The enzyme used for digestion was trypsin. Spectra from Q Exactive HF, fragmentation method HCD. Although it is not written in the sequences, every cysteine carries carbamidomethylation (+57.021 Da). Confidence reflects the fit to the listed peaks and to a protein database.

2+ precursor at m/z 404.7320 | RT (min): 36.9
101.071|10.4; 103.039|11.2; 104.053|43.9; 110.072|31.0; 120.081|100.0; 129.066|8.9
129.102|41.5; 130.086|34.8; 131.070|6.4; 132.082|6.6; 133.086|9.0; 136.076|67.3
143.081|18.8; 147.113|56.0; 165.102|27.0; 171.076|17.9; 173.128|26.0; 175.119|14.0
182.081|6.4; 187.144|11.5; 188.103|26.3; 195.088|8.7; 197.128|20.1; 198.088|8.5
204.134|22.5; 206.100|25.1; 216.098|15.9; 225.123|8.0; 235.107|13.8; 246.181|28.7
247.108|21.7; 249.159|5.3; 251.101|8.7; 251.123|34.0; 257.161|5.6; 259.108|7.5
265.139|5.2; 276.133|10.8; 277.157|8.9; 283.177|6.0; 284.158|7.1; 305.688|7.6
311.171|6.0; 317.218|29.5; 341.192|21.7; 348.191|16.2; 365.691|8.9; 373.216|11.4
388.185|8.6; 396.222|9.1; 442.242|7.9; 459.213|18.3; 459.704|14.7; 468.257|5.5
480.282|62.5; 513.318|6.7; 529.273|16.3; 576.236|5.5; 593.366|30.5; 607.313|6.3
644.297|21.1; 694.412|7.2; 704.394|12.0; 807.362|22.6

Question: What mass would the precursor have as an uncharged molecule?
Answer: First m/z − 1.00728, then × 2: 807.449 Da.

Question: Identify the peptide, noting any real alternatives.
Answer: NTLYAVK
Reliability: 99%

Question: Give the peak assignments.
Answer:
  136.076 immonium Y
  480.282 y4
  147.113 y1
  129.102 y1-H2O
  130.086 y1-NH3
  593.366 y5
  317.218 y3
  246.181 y2
  188.103 a2
  348.191 internal-LYA
  216.098 b2
  396.222 precursor-NH3(2+)
  198.088 b2-H2O
  694.412 y6
  311.171 b3-H2O

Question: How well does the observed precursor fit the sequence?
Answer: Against the calculated m/z of 404.7318, the error is +0.5 ppm.